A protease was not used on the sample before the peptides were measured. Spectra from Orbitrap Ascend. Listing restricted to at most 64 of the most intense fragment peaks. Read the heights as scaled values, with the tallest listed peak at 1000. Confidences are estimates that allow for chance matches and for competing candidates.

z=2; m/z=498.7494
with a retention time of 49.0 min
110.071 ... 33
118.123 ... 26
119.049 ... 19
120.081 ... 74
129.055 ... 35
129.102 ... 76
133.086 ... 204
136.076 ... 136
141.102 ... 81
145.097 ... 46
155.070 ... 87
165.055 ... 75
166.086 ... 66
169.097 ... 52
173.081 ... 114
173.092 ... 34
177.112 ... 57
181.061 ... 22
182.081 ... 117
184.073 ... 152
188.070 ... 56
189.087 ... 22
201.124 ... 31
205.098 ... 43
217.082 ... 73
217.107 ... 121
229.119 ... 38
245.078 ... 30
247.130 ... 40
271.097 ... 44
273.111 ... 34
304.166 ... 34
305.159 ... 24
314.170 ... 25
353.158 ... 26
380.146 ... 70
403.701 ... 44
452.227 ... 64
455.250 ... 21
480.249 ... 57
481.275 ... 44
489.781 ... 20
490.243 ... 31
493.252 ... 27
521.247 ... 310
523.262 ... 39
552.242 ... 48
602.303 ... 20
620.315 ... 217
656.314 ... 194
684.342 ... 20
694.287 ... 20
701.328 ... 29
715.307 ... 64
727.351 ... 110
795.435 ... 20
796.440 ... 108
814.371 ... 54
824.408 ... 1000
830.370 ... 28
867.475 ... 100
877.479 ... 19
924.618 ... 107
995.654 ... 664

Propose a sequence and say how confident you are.
#1 ATPASAGHVW, 0.99

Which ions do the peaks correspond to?
ion	m/z
Imm-H	110.07
a(2)	145.10
b(2)	173.09
y(1)	205.10
y(2)	304.17
int. SAGH	353.16
y(8)-H2O²⁺	403.70
int. PASAGH	521.25
y(6)	656.31
y(7)	727.35
y(8)	824.41